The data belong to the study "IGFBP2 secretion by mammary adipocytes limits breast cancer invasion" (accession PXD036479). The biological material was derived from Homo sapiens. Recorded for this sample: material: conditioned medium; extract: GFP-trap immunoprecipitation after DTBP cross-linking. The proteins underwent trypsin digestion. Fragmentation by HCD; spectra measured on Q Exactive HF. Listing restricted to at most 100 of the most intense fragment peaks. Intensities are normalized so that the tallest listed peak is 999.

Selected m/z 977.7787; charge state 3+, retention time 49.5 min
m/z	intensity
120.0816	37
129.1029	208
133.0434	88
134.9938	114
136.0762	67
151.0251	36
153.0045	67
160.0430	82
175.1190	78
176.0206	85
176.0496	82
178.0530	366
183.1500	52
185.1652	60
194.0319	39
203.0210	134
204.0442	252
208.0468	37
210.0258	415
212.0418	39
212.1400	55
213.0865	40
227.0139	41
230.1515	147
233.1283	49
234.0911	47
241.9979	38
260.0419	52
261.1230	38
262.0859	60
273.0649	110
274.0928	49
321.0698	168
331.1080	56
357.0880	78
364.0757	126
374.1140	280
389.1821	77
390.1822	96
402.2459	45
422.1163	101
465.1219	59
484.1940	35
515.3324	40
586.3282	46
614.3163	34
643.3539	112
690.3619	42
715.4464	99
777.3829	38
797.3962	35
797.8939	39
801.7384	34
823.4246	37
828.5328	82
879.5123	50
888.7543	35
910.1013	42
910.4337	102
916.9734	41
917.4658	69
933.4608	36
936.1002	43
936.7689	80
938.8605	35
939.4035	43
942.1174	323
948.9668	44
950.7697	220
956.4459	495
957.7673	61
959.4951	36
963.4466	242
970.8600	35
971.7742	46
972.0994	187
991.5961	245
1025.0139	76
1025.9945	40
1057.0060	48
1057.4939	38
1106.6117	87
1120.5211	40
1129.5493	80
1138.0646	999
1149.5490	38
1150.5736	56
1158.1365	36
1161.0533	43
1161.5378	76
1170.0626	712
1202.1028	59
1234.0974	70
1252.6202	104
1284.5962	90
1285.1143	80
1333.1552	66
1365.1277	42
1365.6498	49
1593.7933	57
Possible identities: {"[+43.0058]-C[+57.0215]C[+57.0215]TKPESERM[+15.9949]PC[+57.0215]TEDYLSLILNR": "85%", "something else": "15%"}
Error: +3.8 ppm | Backbone bonds with an ion: 14 of 22 | Residues whose order the peaks leave open: P5-E6, S7-E8, R9-M10, P11-E14, S18-L19, L21-N22
Assigned peaks:
| m/z | ion |
|---|---|
| 175.1190 | y1 |
| 402.2459 | y3 |
| 515.3324 | y4 |
| 715.4464 | y6 |
| 828.5328 | y7 |
| 991.5961 | y8 |
| 1106.6117 | y9 |
| 1593.7933 | y13 |
| 797.3962 | y13 2+ |
| 948.9668 | y15 2+ |
| 1057.0060 | y17 2+ |
| 1170.0626 | y19 2+ |
| 1234.0974 | y20 2+ |
| 910.1013 | y22 3+ |
| 204.0442 | b1 |
| 364.0757 | b2 |
| 465.1219 | b3 |
| 970.8600 | b15 2+ |
| 916.9734 | y15-CH4SO 2+ |
| 1025.0139 | y17-CH4SO 2+ |
| 1161.0533 | y19-H2O 2+ |
| 1161.5378 | y19-NH3 2+ |
| 1202.1028 | y20-CH4SO 2+ |
| 176.0496 | a1 |
| 956.4459 | precursor-CH4SO 3+ |
| 971.7742 | precursor-H2O 3+ |
| 972.0994 | precursor-NH3 3+ |
| 390.1822 | internal C[+57.0215]TK |
| 133.0434 | imm. C(cam) |
| 136.0762 | imm. Y |
| 797.8939 | y13 2+ isotope |
| 910.4337 | y22 3+ isotope |